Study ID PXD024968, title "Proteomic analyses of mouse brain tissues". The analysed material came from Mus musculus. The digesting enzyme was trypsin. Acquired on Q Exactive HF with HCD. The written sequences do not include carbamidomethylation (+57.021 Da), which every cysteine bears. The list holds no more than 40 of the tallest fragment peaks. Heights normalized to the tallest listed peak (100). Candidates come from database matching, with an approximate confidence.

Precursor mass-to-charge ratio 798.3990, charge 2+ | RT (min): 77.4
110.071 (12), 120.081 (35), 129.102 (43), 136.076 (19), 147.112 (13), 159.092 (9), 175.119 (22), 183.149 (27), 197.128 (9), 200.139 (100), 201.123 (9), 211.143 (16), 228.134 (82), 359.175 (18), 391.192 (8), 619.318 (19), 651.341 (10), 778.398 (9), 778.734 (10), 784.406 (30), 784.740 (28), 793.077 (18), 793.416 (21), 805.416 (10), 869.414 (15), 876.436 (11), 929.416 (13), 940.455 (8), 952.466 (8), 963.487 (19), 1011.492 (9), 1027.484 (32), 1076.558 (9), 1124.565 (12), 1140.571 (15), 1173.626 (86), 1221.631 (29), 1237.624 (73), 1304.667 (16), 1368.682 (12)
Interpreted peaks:
175.12 y1 +R
391.19 y3 +SE
651.34 y5 +FL
869.41 y7 +AM[+15.9949]
940.46 y8 +A
1027.48 y9 +S
1140.57 y10 +L
1237.62 y11 +P
619.32 y11^2+
1368.68 y12 +M
228.13 b2 +NI
359.18 b3 +M
805.42 y7-CH4SO
963.49 y9-CH4SO
1173.63 y11-CH4SO
1304.67 y12-CH4SO
200.14 a2
183.15 PL-CO internal
201.12 LS internal
211.14 PL internal
120.08 imm(F)
Peptide: NIMPLSAAM[+15.9949]FLSER
Certainty: 99%
Not ruled out: none
PTMs: oxidation on M9
Matched intensity: 67%
Backbone bonds with an ion: 9 of 13
From protein: Ryanodine receptor 1 (Ryr1, E9PZQ0)
Residues: 1572-1585
Taxon: Mus musculus